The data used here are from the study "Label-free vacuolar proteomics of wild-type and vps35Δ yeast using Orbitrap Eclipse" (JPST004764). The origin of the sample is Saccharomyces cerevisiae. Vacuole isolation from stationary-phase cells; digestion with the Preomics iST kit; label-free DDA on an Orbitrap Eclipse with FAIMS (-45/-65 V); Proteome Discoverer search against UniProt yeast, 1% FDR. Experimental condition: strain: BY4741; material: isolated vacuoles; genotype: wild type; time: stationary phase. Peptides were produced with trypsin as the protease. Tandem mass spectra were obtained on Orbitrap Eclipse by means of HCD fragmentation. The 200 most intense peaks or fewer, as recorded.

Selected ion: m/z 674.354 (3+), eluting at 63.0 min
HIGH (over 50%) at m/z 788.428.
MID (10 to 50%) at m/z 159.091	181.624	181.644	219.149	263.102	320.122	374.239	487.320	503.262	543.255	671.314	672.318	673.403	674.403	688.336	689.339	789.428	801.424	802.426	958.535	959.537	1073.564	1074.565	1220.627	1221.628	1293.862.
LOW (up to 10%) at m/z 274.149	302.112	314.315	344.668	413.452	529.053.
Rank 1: FVNAAQGIFDGIDWIGAVK - high
Modifications: none; Chemical formula: C95H141N23O26; Calculated mass: 2020.0418 Da; Explained intensity: 76%; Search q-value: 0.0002; Protein's organism: Saccharomyces cerevisiae; Order taken from the database: F1-A5, Q6-G7, G11-I12, D13-W14, G16-K19
Assigned peaks: 159.091 (imm(W)); 219.149 (a2); 263.102 (internal FD); 302.112 (internal DW); 320.122 (internal FDG); 374.239 (y4); 487.320 (y5); 503.262 (b5); 671.314 (b7-NH3); 688.336 (b7); 689.339 (b7 13C); 788.428 (y7); 789.428 (y7 13C); 801.424 (b8); 802.426 (b8 13C); 958.535 (y9); 959.537 (y9 13C); 1073.564 (y10); 1074.565 (y10 13C); 1220.627 (y11); 1221.628 (y11 13C)